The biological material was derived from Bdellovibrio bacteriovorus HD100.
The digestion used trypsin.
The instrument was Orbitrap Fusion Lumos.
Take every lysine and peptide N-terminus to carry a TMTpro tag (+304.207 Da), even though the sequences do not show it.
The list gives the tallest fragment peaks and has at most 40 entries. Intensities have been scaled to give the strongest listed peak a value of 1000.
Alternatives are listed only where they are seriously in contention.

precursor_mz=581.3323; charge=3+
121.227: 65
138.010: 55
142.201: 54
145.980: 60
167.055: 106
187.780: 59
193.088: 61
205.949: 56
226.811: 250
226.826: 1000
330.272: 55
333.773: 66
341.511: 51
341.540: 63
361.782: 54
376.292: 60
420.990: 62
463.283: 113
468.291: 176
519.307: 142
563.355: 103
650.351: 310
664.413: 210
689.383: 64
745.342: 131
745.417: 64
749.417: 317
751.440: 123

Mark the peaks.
[(468.291, "y4"), (519.307, "b2"), (650.351, "b3"), (664.413, "y6"), (749.417, "b4"), (751.440, "y7")]

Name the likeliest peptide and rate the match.
VDMVLESPVPPVR
Probability correct: 99%

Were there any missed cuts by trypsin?
No, none.

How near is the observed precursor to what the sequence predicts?
The mass error is -1.0 ppm, as the calculated m/z is 581.3329.

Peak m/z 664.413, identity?
Assignment for m/z 664.413: y6, i.e. the last 6 residues (PVPPVR), charge 1+.

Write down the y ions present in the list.
y4, y6 and y7.